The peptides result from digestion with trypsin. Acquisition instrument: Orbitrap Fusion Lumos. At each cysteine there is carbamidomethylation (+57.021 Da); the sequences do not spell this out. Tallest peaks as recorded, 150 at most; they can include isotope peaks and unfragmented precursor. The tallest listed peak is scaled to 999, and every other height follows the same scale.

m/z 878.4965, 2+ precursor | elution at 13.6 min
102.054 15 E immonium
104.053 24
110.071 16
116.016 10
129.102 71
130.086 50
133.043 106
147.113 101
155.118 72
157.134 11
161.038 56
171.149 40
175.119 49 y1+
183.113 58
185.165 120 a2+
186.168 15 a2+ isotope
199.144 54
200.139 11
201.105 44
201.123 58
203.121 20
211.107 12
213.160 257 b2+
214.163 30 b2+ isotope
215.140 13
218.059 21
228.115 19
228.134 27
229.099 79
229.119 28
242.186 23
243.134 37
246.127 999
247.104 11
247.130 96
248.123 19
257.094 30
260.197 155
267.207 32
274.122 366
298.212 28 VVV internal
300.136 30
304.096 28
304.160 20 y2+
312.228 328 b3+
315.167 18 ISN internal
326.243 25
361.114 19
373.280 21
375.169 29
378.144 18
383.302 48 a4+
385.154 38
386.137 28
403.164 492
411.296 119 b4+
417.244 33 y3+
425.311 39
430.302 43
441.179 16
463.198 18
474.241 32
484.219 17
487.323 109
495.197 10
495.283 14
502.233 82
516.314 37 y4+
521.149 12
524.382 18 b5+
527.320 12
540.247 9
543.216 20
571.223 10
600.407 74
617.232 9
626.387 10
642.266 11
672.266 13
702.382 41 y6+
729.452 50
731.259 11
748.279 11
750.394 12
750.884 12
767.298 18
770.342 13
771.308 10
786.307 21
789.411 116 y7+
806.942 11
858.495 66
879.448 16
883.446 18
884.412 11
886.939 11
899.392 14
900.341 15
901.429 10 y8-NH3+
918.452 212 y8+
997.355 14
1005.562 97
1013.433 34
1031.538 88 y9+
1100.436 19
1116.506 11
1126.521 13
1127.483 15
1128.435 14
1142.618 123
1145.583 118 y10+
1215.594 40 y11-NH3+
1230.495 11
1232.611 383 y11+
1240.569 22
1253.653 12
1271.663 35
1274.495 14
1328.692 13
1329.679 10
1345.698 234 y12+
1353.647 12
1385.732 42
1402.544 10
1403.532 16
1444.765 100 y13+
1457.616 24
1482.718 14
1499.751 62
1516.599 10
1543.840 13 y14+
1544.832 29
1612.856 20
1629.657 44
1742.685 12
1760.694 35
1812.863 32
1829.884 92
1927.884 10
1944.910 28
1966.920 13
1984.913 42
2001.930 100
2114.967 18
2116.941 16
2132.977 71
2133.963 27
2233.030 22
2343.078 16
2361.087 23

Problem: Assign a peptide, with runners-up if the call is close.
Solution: {"LVVVISNIESGEVLER": "99%"}

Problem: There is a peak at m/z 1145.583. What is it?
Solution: mz=1145.583; ion=y10+; description=the last 10 residues (NIESGEVLER), charge 1+

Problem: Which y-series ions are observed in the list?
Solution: y1, y2, y3, y4, y6, y7, y8, y9, y10, y11, y12, y13 and y14.